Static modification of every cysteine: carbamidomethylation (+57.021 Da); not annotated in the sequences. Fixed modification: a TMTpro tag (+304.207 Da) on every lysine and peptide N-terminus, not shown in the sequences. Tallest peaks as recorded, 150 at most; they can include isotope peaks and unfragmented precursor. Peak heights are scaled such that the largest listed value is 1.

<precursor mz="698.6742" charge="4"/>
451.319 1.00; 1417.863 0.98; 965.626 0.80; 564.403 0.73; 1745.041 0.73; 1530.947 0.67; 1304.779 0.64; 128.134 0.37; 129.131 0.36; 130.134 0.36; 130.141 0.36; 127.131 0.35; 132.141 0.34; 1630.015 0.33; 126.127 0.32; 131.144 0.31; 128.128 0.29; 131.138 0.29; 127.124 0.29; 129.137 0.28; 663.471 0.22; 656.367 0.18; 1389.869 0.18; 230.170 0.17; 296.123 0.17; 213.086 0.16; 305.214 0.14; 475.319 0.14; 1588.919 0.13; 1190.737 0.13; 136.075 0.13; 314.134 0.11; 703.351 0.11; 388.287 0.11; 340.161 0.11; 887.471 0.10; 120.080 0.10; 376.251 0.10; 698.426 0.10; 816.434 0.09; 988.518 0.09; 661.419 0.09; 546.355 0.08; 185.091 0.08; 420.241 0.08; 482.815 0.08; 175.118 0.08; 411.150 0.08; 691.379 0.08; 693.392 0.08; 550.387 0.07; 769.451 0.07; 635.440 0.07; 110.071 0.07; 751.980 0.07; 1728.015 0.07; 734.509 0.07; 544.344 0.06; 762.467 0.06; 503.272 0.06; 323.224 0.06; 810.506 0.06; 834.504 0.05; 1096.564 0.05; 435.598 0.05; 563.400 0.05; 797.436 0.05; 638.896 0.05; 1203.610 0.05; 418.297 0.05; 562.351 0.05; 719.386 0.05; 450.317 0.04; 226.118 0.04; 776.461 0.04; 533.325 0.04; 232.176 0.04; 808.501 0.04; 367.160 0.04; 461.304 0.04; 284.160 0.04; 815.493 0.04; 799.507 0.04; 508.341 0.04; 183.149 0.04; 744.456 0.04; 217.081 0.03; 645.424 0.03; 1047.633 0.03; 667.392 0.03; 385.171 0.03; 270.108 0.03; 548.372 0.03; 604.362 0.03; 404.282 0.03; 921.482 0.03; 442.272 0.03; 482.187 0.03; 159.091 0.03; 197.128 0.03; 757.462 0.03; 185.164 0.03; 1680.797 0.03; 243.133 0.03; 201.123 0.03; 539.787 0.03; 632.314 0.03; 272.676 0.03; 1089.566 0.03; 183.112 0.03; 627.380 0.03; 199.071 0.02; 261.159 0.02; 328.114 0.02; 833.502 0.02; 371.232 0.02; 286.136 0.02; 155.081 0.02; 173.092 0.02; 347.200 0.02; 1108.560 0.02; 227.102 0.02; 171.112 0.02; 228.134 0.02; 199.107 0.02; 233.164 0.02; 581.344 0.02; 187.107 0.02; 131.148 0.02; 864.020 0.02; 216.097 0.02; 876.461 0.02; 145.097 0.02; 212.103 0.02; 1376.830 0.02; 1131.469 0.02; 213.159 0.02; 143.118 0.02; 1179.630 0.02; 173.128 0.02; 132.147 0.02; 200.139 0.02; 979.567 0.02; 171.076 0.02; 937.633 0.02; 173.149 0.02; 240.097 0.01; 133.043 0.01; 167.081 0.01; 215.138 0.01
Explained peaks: 451.319 = y1, 564.403 = y2, 663.471 = y3, 734.509 = y4, 1047.633 = y7, 744.456 = y11++, 420.241 = b1, 533.325 = b2, 965.626 = b3, 1190.737 = b5, 1304.779 = b6, 1417.863 = b7, 1530.947 = b8, 1630.015 = b9, 1745.041 = b10, 757.462 = b8-NH3++, 1728.015 = b10-NH3, 864.020 = b10-H2O++, 937.633 = a3, 1389.869 = a7, 143.118 = internal AV-CO, 145.097 = internal TA-CO, 155.081 = internal TA-H2O, 171.112 = internal AV, 173.092 = internal TA, 185.091 = internal DP-CO, 185.164 = internal LV-CO, 199.071 = internal DT-H2O, 200.139 = internal NL-CO, 213.086 = internal DP, 213.159 = internal LV, 217.081 = internal DT, 226.118 = internal PQ, 228.134 = internal NL, 296.123 = internal PDT-H2O, 314.134 = internal PDT, 328.114 = internal DPD, 340.161 = internal PQN, 385.171 = internal PDTA, 305.214 = whole tag, 126.127 = reporter, 127.124 = reporter, 127.131 = reporter, 128.128 = reporter, 128.134 = reporter, 129.131 = reporter, 129.137 = reporter, 130.134 = reporter, 130.141 = reporter, 131.138 = reporter, 131.144 = reporter, 131.148 = reporter, 132.141 = reporter, 132.147 = reporter
Top hit: DIKPQNLLVDPDTAVLK (99%)
Modifications: only the fixed ones
Matched intensity: 71%
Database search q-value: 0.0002
Source protein: Glycogen synthase kinase-3 alpha (Gsk3a, Q2NL51)
Position in protein: 244-260
Taxon: Mus musculus
Observed mass: 2790.668 Da

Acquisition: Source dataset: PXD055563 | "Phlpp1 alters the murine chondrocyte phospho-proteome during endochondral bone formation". Taxon: Mus musculus. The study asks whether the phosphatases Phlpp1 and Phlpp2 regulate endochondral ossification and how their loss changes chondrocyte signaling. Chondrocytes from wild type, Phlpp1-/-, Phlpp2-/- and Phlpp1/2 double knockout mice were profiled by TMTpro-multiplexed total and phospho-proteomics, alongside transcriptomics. Conditions of this sample: material: chondrocytes; extract: total protein (unenriched); fraction: 09. enzyme=trypsin. Instrument = Orbitrap Fusion Lumos.